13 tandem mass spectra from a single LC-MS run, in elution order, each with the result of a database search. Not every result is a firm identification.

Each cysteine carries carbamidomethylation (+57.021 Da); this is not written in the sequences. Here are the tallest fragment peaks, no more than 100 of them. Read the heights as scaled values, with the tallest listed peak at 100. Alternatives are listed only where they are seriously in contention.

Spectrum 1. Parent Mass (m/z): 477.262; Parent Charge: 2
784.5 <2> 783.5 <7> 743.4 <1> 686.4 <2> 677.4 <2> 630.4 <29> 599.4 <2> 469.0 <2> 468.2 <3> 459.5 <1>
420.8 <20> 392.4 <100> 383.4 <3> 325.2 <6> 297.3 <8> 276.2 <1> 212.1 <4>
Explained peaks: 392.4: y7 2+ | 783.5: y7 | 383.4: y7-H2O 2+ | 468.2: prec-H2O 2+ | 784.5: y7 isotope
Likeliest peptide: GLPSSSHLR (80%)

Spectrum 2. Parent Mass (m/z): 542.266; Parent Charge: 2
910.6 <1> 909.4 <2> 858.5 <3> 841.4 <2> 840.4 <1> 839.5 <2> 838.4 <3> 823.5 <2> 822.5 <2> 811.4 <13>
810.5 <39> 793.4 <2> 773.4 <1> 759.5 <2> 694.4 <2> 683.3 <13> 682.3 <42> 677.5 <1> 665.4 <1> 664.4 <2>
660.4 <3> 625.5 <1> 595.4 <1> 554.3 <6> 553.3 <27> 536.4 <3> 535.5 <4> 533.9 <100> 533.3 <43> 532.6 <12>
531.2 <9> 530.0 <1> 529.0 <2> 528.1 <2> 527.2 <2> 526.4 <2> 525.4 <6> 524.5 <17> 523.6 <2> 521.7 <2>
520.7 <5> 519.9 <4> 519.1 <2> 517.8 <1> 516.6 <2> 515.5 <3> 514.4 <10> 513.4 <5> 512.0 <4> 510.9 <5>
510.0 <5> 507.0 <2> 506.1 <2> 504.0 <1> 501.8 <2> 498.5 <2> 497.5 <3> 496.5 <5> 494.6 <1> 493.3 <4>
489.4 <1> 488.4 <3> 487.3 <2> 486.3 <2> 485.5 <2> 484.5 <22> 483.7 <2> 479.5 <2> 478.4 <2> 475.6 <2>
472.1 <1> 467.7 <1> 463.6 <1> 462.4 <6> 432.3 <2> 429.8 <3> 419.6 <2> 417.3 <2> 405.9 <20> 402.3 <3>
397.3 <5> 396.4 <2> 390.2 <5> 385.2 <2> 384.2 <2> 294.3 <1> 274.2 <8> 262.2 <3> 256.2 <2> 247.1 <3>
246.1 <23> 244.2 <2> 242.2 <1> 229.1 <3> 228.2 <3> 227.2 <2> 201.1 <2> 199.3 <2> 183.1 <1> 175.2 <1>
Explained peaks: 533.3: prec-H2O 2+ | 682.3: y5 | 810.5: y6 | 553.3: y4 | 246.1: a2 | 405.9: y6 2+ | 811.4: y6 isotope | 683.3: y5 isotope | 514.4: b4-NH3 | 531.2: b4 | 274.2: b2 | 554.3: y4 isotope | 390.2: y3 | 515.5: b4-NH3 isotope | 402.3: b3 | 262.2: y2 | 909.4: b7 | 822.5: b6 | 664.4: y5-H2O | 910.6: b7 isotope
Likeliest peptide: CLKEYQSR (99%)

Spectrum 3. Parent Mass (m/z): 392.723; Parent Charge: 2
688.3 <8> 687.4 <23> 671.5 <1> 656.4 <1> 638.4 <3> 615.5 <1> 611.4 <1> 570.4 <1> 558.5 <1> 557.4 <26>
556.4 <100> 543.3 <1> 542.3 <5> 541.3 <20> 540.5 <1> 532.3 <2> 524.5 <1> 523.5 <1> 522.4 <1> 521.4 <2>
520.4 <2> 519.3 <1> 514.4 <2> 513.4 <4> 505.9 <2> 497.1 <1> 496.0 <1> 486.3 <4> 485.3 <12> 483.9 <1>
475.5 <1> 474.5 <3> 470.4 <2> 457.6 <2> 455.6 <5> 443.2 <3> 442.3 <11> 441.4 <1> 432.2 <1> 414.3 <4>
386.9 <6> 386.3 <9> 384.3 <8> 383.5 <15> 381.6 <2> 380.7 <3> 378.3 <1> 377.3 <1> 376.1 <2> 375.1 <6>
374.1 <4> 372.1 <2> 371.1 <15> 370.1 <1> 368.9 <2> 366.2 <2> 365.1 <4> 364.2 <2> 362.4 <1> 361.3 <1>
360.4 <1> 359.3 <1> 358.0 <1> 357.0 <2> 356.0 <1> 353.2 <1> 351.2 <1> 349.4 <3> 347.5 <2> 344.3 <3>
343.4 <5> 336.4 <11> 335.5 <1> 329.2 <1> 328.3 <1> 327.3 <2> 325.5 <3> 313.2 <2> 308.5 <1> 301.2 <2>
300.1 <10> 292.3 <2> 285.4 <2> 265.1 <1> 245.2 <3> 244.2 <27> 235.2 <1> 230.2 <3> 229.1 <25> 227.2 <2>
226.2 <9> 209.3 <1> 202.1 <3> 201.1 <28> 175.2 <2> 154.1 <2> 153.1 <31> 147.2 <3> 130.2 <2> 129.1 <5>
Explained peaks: 556.4: y6 | 201.1: a2 | 244.2: y2 | 557.4: y6 isotope | 229.1: b2 | 687.4: y7 | 541.3: b6 | 371.1: b4 | 485.3: y5 | 442.3: b5 | 300.1: b3 | 226.2: y2-H2O | 688.3: y7 isotope | 542.3: b6 isotope | 343.4: y3 | 129.1: y1-H2O | 414.3: y4 | 486.3: y5 isotope | 443.2: b5 isotope | 147.2: y1 | 638.4: b7 | 372.1: b4 isotope
Likeliest peptide: PMAAAVPK (99%)

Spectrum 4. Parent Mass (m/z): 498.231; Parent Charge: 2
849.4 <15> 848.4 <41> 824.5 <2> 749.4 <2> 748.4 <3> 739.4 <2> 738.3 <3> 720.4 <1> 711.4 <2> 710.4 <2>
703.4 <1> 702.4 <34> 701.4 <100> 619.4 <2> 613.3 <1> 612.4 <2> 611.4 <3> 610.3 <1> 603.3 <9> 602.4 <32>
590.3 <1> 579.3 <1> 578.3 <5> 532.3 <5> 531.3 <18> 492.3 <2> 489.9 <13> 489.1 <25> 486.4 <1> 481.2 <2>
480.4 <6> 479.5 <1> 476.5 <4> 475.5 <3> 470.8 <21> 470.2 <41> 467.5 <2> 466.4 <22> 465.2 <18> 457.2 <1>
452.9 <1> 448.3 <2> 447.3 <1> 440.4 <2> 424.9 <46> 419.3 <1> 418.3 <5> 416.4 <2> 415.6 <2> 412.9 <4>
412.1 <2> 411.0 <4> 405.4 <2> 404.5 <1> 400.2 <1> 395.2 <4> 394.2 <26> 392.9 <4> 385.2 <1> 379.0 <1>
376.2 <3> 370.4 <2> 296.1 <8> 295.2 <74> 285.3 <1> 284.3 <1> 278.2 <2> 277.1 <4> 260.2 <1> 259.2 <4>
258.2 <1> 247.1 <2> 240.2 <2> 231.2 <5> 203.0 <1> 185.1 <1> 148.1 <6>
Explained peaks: 701.4: b6 | 295.2: y2 | 424.9: b7 2+ | 848.4: b7 | 702.4: b6 isotope | 602.4: b5 | 394.2: y3 | 489.1: prec-H2O 2+ | 531.3: b4 | 465.2: y4 | 603.3: b5 isotope | 148.1: y1 | 418.3: b3 | 578.3: y5 | 532.3: b4 isotope | 395.2: y3 isotope | 277.1: y2-H2O | 738.3: y6 | 376.2: y3-H2O | 240.2: b2-H2O | 739.4: y6 isotope | 419.3: b3 isotope | 579.3: y5 isotope
Likeliest peptide: KECLAVM(ox)E (99%)

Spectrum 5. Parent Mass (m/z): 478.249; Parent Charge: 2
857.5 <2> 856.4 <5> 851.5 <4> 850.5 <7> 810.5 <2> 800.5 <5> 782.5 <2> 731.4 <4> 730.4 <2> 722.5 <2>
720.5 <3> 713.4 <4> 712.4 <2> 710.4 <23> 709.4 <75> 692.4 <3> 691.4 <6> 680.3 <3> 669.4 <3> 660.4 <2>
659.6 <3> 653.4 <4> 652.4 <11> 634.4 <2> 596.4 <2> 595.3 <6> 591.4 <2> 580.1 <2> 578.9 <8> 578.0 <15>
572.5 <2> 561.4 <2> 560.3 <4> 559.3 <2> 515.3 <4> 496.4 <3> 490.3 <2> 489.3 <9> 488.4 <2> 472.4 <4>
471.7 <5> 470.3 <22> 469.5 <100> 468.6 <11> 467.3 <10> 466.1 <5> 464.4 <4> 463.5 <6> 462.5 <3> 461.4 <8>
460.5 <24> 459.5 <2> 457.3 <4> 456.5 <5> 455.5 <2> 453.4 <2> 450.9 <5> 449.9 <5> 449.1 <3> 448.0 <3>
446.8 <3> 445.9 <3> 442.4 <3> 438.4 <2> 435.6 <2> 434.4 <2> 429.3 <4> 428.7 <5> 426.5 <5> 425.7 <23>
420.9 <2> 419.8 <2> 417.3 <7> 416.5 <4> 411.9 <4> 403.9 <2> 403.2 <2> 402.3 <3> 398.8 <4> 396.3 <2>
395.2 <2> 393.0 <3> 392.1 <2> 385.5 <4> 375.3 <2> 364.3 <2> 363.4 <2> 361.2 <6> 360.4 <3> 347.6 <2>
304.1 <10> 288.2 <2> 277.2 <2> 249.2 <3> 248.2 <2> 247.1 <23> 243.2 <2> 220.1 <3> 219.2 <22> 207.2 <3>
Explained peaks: 469.5: prec-H2O 2+ | 709.4: y6 | 710.4: y6 isotope | 247.1: b2 | 425.7: b7 2+ | 219.2: a2 | 652.4: b5 | 304.1: y3 | 467.3: y4 | 489.3: b4 | 850.5: b7 | 361.2: b3 | 595.3: y5 | 691.4: y6-H2O | 856.4: y7 | 653.4: b5 isotope | 731.4: b6-H2O | 851.5: b7 isotope | 207.2: y2 | 490.3: b4 isotope | 857.5: y7 isotope | 596.4: y5 isotope
Likeliest peptide: VFNKYPTS (99%)

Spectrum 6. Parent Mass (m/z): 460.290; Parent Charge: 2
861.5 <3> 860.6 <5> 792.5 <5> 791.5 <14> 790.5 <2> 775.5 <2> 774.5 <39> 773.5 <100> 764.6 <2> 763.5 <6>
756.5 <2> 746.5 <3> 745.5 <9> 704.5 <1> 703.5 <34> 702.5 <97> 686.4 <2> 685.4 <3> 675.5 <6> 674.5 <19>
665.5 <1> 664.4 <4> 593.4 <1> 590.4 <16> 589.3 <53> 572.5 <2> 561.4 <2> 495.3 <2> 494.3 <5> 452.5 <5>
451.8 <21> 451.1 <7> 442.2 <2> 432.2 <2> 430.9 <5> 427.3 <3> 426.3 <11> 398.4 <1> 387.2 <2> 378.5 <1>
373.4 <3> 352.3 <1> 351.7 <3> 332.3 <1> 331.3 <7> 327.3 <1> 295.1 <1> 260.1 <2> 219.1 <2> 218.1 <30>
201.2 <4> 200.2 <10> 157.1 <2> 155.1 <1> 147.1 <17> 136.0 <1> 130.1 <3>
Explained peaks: 773.5: b7 | 702.5: b6 | 589.3: b5 | 774.5: b7 isotope | 703.5: b6 isotope | 218.1: y2 | 674.5: a6 | 147.1: y1 | 590.4: b5 isotope | 426.3: b4 | 200.2: y2-H2O | 745.5: a7 or y7-H2O | 331.3: y3 | 763.5: y7 | 494.3: y4 | 664.4: y6 | 427.3: b4 isotope | 130.1: y1-NH3 | 685.4: b6-NH3 | 756.5: b7-NH3 | 561.4: a5 | 764.6: y7 isotope | 665.5: y6 isotope
Likeliest peptide: RVAVYIAK (99%)

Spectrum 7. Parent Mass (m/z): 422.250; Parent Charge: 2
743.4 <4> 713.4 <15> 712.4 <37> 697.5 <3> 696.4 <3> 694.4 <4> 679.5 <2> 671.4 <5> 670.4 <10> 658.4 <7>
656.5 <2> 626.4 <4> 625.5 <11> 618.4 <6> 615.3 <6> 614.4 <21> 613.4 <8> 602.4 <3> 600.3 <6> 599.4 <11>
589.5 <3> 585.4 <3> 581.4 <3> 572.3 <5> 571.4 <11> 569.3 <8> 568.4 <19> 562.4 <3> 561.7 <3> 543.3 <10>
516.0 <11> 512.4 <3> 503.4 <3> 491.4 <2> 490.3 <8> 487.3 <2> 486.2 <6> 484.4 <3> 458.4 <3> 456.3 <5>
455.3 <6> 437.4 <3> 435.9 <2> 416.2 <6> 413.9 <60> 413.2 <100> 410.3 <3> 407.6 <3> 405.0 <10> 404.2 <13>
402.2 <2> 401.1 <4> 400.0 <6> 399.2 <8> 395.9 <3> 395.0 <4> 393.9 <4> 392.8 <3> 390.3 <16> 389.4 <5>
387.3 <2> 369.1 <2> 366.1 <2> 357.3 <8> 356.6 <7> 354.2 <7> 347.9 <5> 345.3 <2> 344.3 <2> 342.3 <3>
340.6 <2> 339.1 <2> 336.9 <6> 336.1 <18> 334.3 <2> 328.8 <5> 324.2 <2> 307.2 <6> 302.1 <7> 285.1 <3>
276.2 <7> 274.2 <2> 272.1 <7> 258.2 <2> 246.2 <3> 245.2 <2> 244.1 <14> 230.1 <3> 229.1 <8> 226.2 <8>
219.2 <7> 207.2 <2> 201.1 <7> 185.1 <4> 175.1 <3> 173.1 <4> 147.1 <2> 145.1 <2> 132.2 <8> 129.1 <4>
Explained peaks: 413.2: prec-H2O 2+ | 712.4: b7 | 568.4: b5 | 713.4: b7 isotope | 625.5: b6 | 226.2: b2 | 569.3: b5 isotope | 490.3: y5 | 132.2: y1 | 276.2: y3 | 354.2: b3 | 219.2: y2 | 618.4: y6 | 455.3: b4 | 626.4: b6 isotope | 694.4: b7-H2O | 491.4: y5 isotope | 258.2: y3-H2O
Likeliest peptide: KPQTLGSL (99%)

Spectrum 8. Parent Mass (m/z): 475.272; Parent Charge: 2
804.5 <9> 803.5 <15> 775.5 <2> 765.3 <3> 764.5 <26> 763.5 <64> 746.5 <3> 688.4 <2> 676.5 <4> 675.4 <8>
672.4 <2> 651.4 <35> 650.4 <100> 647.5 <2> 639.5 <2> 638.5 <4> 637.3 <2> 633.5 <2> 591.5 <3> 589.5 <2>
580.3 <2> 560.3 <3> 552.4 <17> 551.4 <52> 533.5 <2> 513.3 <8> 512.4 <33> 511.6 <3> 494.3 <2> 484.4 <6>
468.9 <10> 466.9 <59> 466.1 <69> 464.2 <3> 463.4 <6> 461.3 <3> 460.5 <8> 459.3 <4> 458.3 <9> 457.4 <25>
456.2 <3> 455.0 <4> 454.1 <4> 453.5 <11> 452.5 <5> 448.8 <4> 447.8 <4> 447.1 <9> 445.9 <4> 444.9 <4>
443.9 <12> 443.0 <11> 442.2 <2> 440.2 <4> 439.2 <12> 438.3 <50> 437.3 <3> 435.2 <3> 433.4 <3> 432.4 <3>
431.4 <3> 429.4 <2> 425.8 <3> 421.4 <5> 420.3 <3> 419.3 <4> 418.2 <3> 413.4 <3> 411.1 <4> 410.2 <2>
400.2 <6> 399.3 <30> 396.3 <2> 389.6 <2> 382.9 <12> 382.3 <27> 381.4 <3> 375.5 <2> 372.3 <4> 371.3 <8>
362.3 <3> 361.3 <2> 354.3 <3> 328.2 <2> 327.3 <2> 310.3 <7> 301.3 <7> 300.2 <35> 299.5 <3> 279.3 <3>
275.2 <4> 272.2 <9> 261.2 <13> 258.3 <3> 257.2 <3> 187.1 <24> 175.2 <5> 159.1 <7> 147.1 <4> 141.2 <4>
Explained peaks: 650.4: y5 | 466.1: prec-H2O 2+ | 763.5: y6 | 551.4: y4 | 438.3: y3 | 651.4: y5 isotope | 300.2: b3 | 512.4: b5 | 399.3: b4 | 382.3: y6 2+ or b4-NH3 | 764.5: y6 isotope | 187.1: b2 | 552.4: y4 isotope | 803.5: b7 | 439.2: y3 isotope | 447.1: y7 2+ | 804.5: b7 isotope | 272.2: a3 | 675.4: b6 | 513.3: b5 isotope | 159.1: a2 | 400.2: b4 isotope | 275.2: y2 | 147.1: y1 | 676.5: b6 isotope | 381.4: b4-H2O | 746.5: y6-NH3 | 257.2: y2-H2O | 494.3: b5-H2O
Likeliest peptide: GEIVLYQK (99%)

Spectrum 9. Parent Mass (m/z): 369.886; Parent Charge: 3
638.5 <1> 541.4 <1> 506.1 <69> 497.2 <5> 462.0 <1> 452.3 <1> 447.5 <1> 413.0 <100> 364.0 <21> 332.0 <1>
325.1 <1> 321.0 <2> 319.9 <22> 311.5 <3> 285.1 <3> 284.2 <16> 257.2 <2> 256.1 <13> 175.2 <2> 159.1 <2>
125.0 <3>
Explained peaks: 413.0: y7 2+ | 506.1: y8 2+ | 319.9: y5 2+ | 364.0: prec-H2O 3+ | 284.2: b2 or b5 2+ | 256.1: a2 | 541.4: y4 | 638.5: y5
Likeliest peptide: PWSVPPLRR (99%)

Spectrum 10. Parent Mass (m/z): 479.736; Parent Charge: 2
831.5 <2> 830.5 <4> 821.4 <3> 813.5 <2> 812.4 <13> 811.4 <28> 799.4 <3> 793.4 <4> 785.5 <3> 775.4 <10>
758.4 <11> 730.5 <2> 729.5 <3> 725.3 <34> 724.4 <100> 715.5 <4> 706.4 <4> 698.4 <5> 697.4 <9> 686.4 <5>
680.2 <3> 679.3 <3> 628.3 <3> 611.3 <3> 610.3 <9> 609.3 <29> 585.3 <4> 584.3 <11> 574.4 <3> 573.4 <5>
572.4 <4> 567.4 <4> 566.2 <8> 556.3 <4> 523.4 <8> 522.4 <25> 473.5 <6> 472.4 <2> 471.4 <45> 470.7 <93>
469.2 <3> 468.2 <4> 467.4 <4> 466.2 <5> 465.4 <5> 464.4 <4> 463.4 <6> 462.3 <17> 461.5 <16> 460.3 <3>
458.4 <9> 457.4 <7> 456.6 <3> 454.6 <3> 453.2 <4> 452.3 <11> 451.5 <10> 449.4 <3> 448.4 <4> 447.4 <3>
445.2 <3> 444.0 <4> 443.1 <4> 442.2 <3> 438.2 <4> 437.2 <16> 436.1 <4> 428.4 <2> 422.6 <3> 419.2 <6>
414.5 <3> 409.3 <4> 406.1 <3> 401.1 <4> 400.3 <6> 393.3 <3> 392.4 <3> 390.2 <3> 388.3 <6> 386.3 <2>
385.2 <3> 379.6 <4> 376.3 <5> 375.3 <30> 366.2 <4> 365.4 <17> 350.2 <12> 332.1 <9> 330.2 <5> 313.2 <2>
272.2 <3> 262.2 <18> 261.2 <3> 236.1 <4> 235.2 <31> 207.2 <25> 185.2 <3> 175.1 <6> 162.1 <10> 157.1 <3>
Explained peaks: 724.4: y6 | 470.7: prec-H2O 2+ | 725.3: y6 isotope | 235.2: b2 | 375.3: y3 | 609.3: y5 | 811.4: y7 | 522.4: y4 | 207.2: a2 | 262.2: y2 | 437.2: b4 | 812.4: y7 isotope | 350.2: b3 | 584.3: b5 | 332.1: b3-H2O | 610.3: y5 isotope | 697.4: b6 | 566.2: b5-H2O | 523.4: y4 isotope | 419.2: b4-H2O | 175.1: y1 | 376.3: y3 isotope | 698.4: b6 isotope | 438.2: b4 isotope | 585.3: b5 isotope | 793.4: y7-H2O | 567.4: b5-H2O isotope | 706.4: y6-H2O | 157.1: y1-H2O | 679.3: b6-H2O
Likeliest peptide: FSDSFLSR (99%)

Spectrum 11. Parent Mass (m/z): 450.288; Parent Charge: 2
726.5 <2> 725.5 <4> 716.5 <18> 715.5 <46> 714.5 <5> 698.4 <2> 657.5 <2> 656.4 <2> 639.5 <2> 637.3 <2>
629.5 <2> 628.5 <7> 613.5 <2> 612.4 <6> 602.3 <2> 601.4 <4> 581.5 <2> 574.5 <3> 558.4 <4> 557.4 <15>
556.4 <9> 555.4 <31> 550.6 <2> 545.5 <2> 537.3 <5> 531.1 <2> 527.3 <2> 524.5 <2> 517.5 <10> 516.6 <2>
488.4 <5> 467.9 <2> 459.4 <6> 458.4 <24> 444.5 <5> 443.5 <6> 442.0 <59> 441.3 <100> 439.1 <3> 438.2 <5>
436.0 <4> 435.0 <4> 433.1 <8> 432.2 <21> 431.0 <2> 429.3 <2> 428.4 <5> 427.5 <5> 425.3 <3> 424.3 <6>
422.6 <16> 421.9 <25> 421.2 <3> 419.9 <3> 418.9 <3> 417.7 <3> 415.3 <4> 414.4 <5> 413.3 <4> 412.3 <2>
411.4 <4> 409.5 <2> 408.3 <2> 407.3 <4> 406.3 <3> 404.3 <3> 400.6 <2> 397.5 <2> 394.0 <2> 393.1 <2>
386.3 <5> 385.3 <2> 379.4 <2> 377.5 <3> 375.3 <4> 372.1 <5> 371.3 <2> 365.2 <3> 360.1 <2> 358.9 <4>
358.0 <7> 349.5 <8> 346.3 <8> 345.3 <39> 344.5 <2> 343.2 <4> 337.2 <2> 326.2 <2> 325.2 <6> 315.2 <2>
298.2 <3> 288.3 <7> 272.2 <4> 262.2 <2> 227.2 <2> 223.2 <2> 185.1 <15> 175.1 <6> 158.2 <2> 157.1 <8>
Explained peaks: 441.3: prec-H2O 2+ | 715.5: y7 | 345.3: y3 | 555.4: b6 | 458.4: y4 | 716.5: y7 isotope | 185.1: b2 | 556.4: b6 isotope | 157.1: a2 or y1-H2O | 288.3: y2 | 628.5: y6 | 175.1: y1 | 424.3: b5-H2O | 612.4: b7 | 459.4: y4 isotope | 537.3: b6-H2O | 272.2: b3 | 725.5: b8 | 629.5: y6 isotope | 613.5: b7 isotope | 726.5: b8 isotope
Likeliest peptide: ALSLGLGLR (99%)

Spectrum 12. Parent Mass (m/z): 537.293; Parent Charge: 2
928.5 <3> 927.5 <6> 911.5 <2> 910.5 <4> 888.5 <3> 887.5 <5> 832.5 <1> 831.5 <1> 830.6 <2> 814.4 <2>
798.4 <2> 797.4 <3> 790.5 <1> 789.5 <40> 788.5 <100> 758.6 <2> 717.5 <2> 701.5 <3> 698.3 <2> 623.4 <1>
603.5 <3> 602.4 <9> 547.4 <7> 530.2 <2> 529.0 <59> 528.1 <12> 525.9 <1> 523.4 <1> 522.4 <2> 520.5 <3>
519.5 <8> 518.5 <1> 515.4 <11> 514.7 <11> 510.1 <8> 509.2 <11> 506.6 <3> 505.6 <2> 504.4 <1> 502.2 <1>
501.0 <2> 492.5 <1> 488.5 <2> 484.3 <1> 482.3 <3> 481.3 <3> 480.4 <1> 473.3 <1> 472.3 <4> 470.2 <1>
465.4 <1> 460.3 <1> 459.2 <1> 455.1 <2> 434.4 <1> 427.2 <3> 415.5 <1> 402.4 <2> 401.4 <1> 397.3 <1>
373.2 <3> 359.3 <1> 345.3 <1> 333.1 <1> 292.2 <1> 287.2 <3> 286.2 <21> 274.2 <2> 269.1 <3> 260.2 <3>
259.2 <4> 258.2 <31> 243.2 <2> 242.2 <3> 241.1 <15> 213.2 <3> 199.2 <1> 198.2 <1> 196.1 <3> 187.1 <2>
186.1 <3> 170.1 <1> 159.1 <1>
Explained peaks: 788.5: y6 | 789.5: y6 isotope | 258.2: a2 | 286.2: b2 | 528.1: prec-H2O 2+ | 602.4: y5 | 927.5: b7 | 887.5: y7 | 472.3: b3 | 910.5: b7-NH3 | 797.4: b6-NH3 | 269.1: b2-NH3 | 260.2: y2 | 603.5: y5 isotope | 928.5: b7 isotope | 888.5: y7 isotope | 798.4: b6-NH3 isotope | 698.3: b5-NH3 | 911.5: b7-NH3 isotope | 473.3: b3 isotope
Likeliest peptide: WVWNEVIK (99%)

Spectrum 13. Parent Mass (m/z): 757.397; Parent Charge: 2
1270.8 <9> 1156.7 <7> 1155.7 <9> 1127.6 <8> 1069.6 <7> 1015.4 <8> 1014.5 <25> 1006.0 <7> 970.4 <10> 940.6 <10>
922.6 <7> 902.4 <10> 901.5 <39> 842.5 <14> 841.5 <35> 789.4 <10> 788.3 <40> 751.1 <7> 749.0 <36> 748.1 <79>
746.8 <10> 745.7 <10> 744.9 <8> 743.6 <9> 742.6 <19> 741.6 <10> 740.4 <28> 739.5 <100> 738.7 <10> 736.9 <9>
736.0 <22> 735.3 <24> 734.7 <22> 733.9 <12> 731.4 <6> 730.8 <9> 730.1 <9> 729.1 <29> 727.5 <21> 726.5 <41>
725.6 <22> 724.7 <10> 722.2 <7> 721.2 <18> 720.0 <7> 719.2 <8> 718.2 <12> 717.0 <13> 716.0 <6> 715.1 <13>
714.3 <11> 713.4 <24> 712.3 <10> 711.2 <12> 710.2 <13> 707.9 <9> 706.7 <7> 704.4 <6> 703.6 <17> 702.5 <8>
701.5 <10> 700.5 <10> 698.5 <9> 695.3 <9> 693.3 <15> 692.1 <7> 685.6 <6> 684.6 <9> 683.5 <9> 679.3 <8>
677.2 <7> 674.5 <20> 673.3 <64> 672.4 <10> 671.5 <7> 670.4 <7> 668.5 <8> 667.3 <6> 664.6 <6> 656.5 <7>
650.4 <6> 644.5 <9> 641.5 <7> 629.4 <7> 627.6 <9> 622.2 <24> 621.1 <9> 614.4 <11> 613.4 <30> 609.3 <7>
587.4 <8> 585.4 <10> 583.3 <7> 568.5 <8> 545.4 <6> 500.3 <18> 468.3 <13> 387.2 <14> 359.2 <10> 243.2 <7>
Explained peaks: 748.1: prec-H2O 2+ | 673.3: y6 | 726.5: b6 | 788.3: y7 | 901.5: y8 | 841.5: b7 | 613.4: b5 | 1014.5: y9 | 727.5: b6 isotope | 674.5: y6 isotope | 500.3: b4 | 387.2: b3 | 842.5: b7 isotope | 614.4: b5 isotope | 902.4: y8 isotope | 789.4: y7 isotope | 359.2: y3 or a3 | 585.4: a5 | 1155.7: b10 | 1015.4: y9 isotope | 1127.6: y10 | 1156.7: b10 isotope
Likeliest peptide: LCLLILDPGCPSR (99%)

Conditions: Sample conditions: run type: standard; material: synthetic tryptic peptide pool. Data were collected with CID fragmentation on Orbitrap Fusion ETD. Fragment m/z values are accurate only to about 0.5. The sample consists of synthetic peptides.